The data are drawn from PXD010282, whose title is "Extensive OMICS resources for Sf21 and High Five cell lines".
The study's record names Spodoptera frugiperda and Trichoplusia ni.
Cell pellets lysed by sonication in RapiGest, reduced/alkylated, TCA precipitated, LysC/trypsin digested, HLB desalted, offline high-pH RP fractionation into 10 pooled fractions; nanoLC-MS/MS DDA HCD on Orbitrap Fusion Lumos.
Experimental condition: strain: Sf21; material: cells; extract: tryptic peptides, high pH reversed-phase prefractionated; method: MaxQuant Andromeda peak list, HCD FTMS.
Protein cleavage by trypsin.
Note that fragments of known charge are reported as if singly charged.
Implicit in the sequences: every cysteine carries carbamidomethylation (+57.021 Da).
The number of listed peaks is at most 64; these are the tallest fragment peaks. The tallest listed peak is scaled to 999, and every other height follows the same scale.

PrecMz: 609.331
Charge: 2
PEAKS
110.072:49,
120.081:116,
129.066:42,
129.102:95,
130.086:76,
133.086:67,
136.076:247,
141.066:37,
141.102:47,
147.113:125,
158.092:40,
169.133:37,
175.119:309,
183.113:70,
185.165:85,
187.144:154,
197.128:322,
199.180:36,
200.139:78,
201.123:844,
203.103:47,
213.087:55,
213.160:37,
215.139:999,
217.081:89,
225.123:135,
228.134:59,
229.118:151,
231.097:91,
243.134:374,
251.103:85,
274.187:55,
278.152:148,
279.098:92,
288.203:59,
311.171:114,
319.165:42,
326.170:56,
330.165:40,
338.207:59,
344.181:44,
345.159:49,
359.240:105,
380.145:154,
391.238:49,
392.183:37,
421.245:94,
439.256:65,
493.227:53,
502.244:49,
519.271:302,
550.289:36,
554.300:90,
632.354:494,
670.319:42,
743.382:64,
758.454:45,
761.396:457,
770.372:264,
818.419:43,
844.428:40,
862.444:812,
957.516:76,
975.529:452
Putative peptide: ELLTELCALR
Probability: 99%
Competing matches: n/a
Modifications: only the fixed ones
Matched intensity: 55%
Bond coverage: 8 of 9
Peak labels: 215.139 is a2, 862.444 is y7, 632.354 is y5, 761.396 is y6, 975.529 is y8, 243.134 is b2, 175.119 is y1, 519.271 is y4, 225.123 is b2-H2O, 359.240 is y3, 231.097 is internal TE, 957.516 is y8-H2O, 439.256 is b4-H2O, 743.382 is y6-H2O, 288.203 is y2, 338.207 is b3-H2O, 326.170 is internal LTE-H2O, 213.087 is internal TE-H2O, 345.159 is internal LCA, 502.244 is y4-NH3, 203.103 is internal TE-CO, 344.181 is internal LTE, 158.092 is y1-NH3, 844.428 is y7-H2O